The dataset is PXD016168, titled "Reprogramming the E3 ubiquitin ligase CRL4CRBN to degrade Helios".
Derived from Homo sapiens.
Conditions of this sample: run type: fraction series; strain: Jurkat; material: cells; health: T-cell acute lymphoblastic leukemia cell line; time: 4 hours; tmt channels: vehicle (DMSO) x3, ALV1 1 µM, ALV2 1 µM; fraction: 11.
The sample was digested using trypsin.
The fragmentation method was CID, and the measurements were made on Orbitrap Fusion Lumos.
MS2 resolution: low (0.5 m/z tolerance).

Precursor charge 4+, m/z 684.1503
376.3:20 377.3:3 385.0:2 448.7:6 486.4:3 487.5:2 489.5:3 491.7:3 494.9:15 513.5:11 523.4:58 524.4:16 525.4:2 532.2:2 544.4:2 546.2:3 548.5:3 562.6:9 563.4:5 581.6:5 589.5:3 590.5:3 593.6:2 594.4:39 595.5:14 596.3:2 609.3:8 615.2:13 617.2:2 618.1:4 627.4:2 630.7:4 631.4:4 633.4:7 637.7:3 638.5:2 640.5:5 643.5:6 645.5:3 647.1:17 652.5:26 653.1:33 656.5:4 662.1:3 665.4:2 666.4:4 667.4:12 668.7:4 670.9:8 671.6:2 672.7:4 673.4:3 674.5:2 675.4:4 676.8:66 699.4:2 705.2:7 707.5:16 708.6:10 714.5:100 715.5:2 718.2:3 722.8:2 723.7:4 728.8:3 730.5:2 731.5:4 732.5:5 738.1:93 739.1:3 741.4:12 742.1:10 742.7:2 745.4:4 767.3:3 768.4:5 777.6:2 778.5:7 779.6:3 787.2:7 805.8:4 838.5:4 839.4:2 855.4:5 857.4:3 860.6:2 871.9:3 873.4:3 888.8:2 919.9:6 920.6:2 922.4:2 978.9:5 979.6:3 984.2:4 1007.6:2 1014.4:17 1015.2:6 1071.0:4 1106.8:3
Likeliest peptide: [TMT6plex]-C[Carbamidomethyl]LQHQEVK[TMT6plex]PYTLALAFK[TMT6plex]
Estimated confidence: 99%
Could also be: none found
Mods: a TMT 6/10/11-plex tag on the N-terminus, carbamidomethylation on C1, a TMT 6/10/11-plex tag on K8 and a TMT 6/10/11-plex tag on K17 | Elemental formula: C118[13C]12H208N27[15N]3O31S | Calculated mass: 2732.5656 Da | Backbone bonds with an ion: 10 of 16 | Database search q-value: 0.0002 | Protein's organism: Homo sapiens
Peak annotations: y1 (376.3), y2 (523.4), y3 (594.4), y4 (707.5), y5 (778.5), b3 (631.4), b4 (768.4), b6++ (513.5), b8++ (741.4), b8+++ (494.9), b11+++ (615.2), b12+++ (653.1), b13++ (1014.4), b13+++ (676.8), b14+++ (714.5), b15+++ (738.1), y1 isotope (377.3), y2 isotope (524.4), y3 isotope (595.5), y5 isotope (779.6)